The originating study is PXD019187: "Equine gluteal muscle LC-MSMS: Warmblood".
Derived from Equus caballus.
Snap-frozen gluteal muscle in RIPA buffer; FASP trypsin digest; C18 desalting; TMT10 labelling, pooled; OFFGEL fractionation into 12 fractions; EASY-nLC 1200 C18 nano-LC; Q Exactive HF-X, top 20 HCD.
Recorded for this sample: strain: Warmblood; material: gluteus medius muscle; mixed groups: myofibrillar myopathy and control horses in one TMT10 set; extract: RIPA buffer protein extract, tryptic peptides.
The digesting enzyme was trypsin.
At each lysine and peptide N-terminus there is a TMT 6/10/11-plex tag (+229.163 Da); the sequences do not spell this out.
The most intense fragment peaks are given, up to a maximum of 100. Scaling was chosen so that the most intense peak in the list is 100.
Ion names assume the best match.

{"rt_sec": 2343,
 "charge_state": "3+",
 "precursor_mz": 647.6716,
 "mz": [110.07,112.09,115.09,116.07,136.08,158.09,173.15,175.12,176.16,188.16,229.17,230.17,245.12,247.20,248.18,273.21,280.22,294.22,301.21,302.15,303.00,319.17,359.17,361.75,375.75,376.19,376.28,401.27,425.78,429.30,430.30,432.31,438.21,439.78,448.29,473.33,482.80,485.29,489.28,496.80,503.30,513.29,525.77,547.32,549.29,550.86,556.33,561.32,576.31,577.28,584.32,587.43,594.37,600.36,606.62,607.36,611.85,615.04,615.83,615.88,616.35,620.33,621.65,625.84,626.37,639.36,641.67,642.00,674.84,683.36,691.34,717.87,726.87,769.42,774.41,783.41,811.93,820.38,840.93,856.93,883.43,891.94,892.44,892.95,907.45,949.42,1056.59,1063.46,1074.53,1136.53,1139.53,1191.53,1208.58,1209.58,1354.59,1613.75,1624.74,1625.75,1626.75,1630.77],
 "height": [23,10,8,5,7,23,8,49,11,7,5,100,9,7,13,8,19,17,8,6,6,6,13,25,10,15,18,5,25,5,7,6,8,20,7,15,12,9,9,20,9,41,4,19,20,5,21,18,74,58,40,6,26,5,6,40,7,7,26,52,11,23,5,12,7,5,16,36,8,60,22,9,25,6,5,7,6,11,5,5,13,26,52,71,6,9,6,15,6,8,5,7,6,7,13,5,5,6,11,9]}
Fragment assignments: 175.12 = y1 +R | 319.17 = y3 +GS | 376.19 = y4 +G | 489.28 = y5 +L | 576.31 = y6 +S | 691.34 = y7 +D | 820.38 = y8 +E | 949.42 = y9 +E | 1063.46 = y10 +N | 1191.53 = y11 +Q | 1354.59 = y12 +Y | 587.43 = b1 +K | 294.22 = b1²⁺ | 375.75 = b2²⁺ +Y | 439.78 = b3²⁺ +Q | 496.80 = b4²⁺ +N | 561.32 = b5²⁺ +E | 625.84 = b6²⁺ +E | 683.36 = b7²⁺ +D | 726.87 = b8²⁺ +S | 783.41 = b9²⁺ +L | 811.93 = b10²⁺ +G | 158.09 = y1-NH3 | 245.12 = y2-NH3 | 302.15 = y3-NH3 | 359.17 = y4-NH3 | 674.84 = b7-NH3²⁺ | 717.87 = b8-H2O²⁺ | 774.41 = b9-H2O²⁺ | 641.67 = precursor-H2O³⁺ | 642.00 = precursor-NH3³⁺ | 112.09 = imm(R-NH3) | 136.08 = imm(Y) | 230.17 = whole tag
Candidate: KYQNEEDSLGGSR
Probability: 0.99
Mods: only the fixed ones | Chemical formula: C76[13C]8H135N21[15N]2O29 | Protein: 2-methoxy-6-polyprenyl-1,4-benzoquinol methylase, mitochondrial (COQ5, F7AVJ5) | Residues: 180-192 | Organism: Equus caballus | Neutral mass: 1939.993 Da | Order not fixed by the main ion series: G11-S12